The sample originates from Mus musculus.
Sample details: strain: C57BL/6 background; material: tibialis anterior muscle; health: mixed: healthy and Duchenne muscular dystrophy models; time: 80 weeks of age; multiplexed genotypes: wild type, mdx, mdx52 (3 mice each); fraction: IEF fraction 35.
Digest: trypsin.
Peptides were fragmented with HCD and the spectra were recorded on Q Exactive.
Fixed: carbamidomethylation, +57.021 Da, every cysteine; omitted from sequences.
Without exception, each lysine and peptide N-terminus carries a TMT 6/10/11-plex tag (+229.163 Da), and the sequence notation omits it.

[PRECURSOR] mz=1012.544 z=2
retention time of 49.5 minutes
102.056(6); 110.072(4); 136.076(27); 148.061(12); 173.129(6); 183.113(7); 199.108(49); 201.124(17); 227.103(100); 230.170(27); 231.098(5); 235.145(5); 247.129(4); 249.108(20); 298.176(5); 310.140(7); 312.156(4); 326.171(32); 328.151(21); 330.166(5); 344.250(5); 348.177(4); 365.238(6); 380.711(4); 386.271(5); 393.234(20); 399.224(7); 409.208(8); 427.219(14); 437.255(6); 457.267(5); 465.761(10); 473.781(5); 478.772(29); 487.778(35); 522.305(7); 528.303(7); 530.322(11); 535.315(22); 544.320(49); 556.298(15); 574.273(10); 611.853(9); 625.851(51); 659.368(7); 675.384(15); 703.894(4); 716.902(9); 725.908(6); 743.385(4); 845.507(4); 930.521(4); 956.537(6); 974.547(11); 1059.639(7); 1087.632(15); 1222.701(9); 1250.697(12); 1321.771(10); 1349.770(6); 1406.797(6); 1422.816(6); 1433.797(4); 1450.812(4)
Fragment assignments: imm(E) at 102.056 | imm(Y) at 136.076 | y1 at 148.061 | whole tag at 230.170 | y2-H2O at 231.098 | y2 at 249.108 | internal-VTP at 298.176 | internal-TPE-H2O at 310.140 | internal-PEV at 326.171 | internal-TPE at 328.151 | y3-H2O at 330.166 | y3 at 348.177 | b1 at 386.271 | internal-VTPE at 427.219 | b3 at 530.322 | b8-H2O++ at 535.315 | b8++ at 544.320 | y5 at 574.273 | b9++ at 625.851 | b4 at 659.368 | b10++ at 675.384 | b11-H2O++ at 716.902 | b11++ at 725.908 | b5-NH3 at 743.385 | b7-H2O at 956.537 | b7 at 974.547 | a8 at 1059.639 | b8 at 1087.632 | a9 at 1222.701 | b9 at 1250.697 | a10 at 1321.771 | b10 at 1349.770 | a11 at 1422.816 | b11-NH3 at 1433.797 | b11 at 1450.812
Assignment: RGSETLTLYVTPEVTE [high]
Elemental formula: C86[13C]4H147N20[15N]O31; Calculated monoisotopic mass: 2023.0676 Da; Matched intensity: 54%; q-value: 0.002; Protein: Serine protease HTRA2, mitochondrial (Htra2, Q9JIY5); Organism: Mus musculus; Residues the ladder does not order: G2-S3, T5-T7, P12-E13